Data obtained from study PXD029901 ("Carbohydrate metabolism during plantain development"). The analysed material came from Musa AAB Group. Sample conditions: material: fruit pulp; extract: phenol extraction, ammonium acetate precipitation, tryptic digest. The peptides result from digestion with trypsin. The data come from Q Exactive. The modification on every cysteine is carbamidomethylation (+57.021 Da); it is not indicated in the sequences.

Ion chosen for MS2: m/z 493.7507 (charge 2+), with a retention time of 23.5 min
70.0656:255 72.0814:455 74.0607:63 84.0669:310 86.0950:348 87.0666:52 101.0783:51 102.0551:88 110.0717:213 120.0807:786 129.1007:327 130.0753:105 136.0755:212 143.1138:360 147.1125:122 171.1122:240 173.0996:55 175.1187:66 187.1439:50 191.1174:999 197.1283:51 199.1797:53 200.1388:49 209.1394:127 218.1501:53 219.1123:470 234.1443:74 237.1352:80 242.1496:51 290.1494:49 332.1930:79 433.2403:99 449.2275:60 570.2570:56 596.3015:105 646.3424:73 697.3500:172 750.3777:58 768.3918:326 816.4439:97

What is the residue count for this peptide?
It contains 9 residues.

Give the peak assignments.
147.1125 y1 +K | 218.1501 y2 +A | 332.1930 y3 +N | 433.2403 y4 +T | 596.3015 y5 +Y | 697.3500 y6 +T | 768.3918 y7 +A | 219.1123 b2 +AF | 290.1494 b3 +A | 129.1007 y1-H2O | 200.1388 y2-H2O | 750.3777 y7-H2O | 449.2275 y8-H2O(2+) | 191.1174 a2 | 74.0607 imm. T | 120.0807 imm. F | 136.0755 imm. Y

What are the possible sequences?
AFATYTNAK (prob. 99%)

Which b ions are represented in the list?
b2 and b3.

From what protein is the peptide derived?
Alpha-1,4 glucan phosphorylase (MUK42_04509, A0A9E7GB30, Musa troglodytarum), residues 621 to 629.

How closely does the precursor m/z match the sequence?
The calculated m/z comes out at 493.7507, for an error of 0.0 ppm.